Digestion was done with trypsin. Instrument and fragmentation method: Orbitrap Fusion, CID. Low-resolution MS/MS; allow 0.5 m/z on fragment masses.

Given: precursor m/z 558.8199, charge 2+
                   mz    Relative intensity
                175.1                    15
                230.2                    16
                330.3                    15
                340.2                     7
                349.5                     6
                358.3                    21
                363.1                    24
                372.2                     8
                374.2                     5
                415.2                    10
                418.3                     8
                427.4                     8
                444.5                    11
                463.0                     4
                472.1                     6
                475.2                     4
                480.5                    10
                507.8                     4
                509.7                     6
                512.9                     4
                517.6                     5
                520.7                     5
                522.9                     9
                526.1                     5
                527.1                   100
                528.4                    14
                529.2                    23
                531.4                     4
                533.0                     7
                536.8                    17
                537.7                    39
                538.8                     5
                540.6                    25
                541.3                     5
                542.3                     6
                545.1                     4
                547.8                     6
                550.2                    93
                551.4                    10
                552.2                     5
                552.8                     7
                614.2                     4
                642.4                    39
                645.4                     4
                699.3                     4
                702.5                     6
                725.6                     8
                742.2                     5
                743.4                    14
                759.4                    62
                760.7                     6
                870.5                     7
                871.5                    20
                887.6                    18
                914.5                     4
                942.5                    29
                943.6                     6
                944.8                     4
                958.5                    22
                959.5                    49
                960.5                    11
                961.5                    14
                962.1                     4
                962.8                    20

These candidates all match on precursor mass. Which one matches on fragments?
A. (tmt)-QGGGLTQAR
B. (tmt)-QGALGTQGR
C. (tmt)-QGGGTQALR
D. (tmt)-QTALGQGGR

(tmt)-QGGGLTQAR, option A. Number of matched b and y ions: 14 for A, 6 for B, 9 for C and 4 for D.

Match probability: 99%
Peak assignments:
175.1,y1
330.3,a1
358.3,b1
374.2,y3
415.2,b2
475.2,y4
529.2,b4
550.2,precursor-H2O^2+
642.4,b5
645.4,y6
702.5,y7
743.4,b6
759.4,y8
871.5,b7
942.5,b8
943.6,b8 isotope